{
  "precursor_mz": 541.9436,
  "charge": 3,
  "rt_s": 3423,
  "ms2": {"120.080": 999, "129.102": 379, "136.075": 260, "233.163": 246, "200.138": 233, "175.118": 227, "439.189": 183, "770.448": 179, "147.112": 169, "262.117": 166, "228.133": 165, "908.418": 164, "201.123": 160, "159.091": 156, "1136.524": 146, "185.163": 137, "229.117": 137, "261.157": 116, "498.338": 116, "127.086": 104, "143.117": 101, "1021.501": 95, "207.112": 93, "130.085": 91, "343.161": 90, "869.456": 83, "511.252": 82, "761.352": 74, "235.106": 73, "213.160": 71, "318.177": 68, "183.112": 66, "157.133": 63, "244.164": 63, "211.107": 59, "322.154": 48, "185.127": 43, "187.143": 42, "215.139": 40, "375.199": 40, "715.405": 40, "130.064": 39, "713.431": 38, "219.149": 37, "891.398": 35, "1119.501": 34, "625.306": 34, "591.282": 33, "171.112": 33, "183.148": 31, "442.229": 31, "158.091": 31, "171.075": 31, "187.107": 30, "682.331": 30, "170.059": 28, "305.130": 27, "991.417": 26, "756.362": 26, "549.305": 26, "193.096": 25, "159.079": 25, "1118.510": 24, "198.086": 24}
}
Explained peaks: [(120.080, "imm F"), (129.102, "y1-H2O"), (130.085, "y1-NH3"), (147.112, "y1"), (233.163, "a2"), (261.157, "b2"), (318.177, "y3"), (343.161, "int. NLD"), (375.199, "b3"), (511.252, "y8++"), (625.306, "y10++"), (682.331, "b11++"), (761.352, "y6"), (891.398, "y7-NH3"), (908.418, "y7"), (1021.501, "y8"), (1118.510, "y9-H2O"), (1119.501, "y9-NH3"), (1136.524, "y9")]
Top hit: IFNLDLFDRD[Carbamidomethyl]GNK [40%] or IFNLDLFD[Carbamidomethyl]RDGNK [30%] or something unlisted [30%]

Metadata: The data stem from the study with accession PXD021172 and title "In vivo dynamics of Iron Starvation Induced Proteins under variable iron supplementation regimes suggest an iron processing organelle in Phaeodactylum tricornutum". The specimen is from Phaeodactylum tricornutum. The sample: material: cells. Digestion enzyme: trypsin. Instrument | Q Exactive Plus.